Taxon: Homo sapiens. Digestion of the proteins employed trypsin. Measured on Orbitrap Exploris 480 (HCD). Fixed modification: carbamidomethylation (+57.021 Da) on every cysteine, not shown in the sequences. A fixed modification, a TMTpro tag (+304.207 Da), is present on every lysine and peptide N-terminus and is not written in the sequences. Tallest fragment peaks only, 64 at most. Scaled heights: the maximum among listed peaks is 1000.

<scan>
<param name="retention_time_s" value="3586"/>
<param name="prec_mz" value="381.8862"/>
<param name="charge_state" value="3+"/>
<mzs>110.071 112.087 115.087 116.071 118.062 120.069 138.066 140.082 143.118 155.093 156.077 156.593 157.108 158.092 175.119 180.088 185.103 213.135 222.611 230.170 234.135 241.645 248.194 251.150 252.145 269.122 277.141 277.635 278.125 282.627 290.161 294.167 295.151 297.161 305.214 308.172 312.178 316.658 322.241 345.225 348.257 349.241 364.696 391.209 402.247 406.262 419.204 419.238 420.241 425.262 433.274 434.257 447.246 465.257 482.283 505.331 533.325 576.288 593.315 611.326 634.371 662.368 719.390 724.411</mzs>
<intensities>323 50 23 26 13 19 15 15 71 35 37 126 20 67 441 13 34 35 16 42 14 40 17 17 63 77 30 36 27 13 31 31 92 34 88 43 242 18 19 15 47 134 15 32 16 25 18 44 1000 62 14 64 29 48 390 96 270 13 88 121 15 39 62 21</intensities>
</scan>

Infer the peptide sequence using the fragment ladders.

Since the precursor at m/z 381.8862 has charge 3+, its neutral mass is 1142.637 Da.

y series (read from the C-terminus; start 19.018, water plus a proton):
y1 175.119: +156.101 = R
y2 312.178: +137.059 = H
y3 425.262: +113.084 = L/I
y4 482.283: +57.021 = G
y5 611.326: +129.043 = E
y6 724.411: +113.085 = L/I
What is left from the last y ion to MH+: 419.23 = D with the terminal +304.21

b series, read from the N-terminus, starting from a proton (1.007):
b1 420.241: +419.234 = D with the terminal +304.21
b2 533.325: +113.084 = L/I
b3 662.368: +129.043 = E
b4 719.390: +57.022 = G
From the final b ion to the whole peptide (MH+ minus water): 406.24 = a gap, not read here

So the match is DLEGLHR, and its mass works out to 1142.637 Da. Telling L from I takes more than these masses.

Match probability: 0.99
Annotation:
- 110.071: H immonium
- 112.087: R-NH3 immonium
- 156.593: y2^2
- 157.108: y1-H2O
- 158.092: y1-NH3
- 175.119: y1
- 213.135: y3^2
- 241.645: y4^2
- 251.150: internal-LH
- 294.167: y2-H2O
- 295.151: y2-NH3
- 297.161: y5-H2O^2
- 305.214: intact tag
- 308.172: internal-GLH
- 312.178: y2
- 420.241: b1
- 425.262: y3
- 465.257: y4-NH3
- 482.283: y4
- 505.331: a2
- 533.325: b2
- 593.315: y5-H2O
- 611.326: y5
- 634.371: a3
- 662.368: b3
- 719.390: b4
- 724.411: y6